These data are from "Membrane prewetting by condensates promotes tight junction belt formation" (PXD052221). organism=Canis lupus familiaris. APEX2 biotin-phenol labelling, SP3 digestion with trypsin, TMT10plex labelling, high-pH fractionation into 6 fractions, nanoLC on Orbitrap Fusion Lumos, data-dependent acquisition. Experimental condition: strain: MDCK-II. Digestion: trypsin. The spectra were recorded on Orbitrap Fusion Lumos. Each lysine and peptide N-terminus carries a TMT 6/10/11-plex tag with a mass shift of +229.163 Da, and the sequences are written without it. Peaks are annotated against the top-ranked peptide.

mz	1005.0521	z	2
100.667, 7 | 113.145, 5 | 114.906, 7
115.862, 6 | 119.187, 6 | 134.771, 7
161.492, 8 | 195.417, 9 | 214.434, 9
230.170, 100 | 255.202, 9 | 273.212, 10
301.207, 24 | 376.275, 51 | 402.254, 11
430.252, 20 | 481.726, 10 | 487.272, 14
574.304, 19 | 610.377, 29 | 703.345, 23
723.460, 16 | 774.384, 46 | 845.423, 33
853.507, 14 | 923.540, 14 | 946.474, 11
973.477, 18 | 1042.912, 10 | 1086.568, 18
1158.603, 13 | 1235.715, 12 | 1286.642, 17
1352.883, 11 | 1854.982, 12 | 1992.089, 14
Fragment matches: 376.275 is y1; 610.377 is y3; 723.460 is y4; 923.540 is y6; 1235.715 is y9; 301.207 is b1; 430.252 is b2; 487.272 is b3; 574.304 is b4; 703.345 is b5; 774.384 is b6; 845.423 is b7; 973.477 is b8; 1086.568 is b9; 1286.642 is b11; 273.212 is a1; 402.254 is a2; 230.170 is intact tag
Possible sequences:
* AEGSEAAQLAEIYAK - 99%
Modifications: only the fixed ones; Elemental formula: C83[13C]8H147N19[15N]2O29; Explained intensity: 74%; From protein: ATP-binding cassette sub-family F member 3 (ABCF3, A0A8C0TRR7); Location: 280-294; Measured neutral mass: 2008.090 Da